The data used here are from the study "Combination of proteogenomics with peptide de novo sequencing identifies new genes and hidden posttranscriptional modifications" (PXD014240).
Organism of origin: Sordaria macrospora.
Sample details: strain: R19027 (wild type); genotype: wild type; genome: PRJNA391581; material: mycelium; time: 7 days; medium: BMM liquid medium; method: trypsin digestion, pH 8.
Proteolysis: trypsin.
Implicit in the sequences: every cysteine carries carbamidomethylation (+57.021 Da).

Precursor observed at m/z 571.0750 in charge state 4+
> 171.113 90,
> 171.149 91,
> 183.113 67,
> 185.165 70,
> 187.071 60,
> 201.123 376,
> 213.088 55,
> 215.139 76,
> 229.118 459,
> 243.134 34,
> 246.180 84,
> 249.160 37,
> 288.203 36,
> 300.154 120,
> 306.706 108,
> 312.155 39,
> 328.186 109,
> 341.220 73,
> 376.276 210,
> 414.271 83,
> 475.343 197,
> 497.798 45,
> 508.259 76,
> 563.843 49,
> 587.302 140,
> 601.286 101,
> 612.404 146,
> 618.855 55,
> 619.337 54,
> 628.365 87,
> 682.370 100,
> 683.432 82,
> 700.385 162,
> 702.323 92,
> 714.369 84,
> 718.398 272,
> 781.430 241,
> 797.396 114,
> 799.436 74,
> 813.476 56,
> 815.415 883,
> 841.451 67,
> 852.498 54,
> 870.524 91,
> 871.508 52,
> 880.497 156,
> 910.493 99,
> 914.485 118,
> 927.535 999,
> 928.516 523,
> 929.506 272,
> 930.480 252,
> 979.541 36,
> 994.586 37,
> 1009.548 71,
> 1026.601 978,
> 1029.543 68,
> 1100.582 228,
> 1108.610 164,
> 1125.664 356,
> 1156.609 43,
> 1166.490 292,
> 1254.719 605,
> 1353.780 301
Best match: LTKEDIDIVEVVGGGSRVPAVK, 0.99
Mods: none | Calculated mass: 2280.2689 Da | Mass error: +0.9 ppm | Matched intensity: 56% | Backbone bonds with an ion: 11 of 21 | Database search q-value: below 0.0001 | Species: Sordaria macrospora | Observed mass: 2280.271 Da | Stretches of unproven order: L1-T2, K3-D5, G13-V18, P19-A20, V21-K22
Ions assigned:
y10 927.54
y11 1026.60
b7 815.42
y13 1254.72
internal-DI 229.12
internal-DI-CO 201.12
y12 1125.66
y14 1353.78
b6 700.39
b5 587.30
b7-H2O 797.40
internal-DIV 328.19
b6-H2O 682.37
b8-H2O 910.49
internal-AV 171.11
y2 246.18
y4 414.27
b2 215.14
b9-H2O 1009.55
y13-H2O++ 618.86
b11-H2O++ 619.34
y9-H2O 852.50
b10 1156.61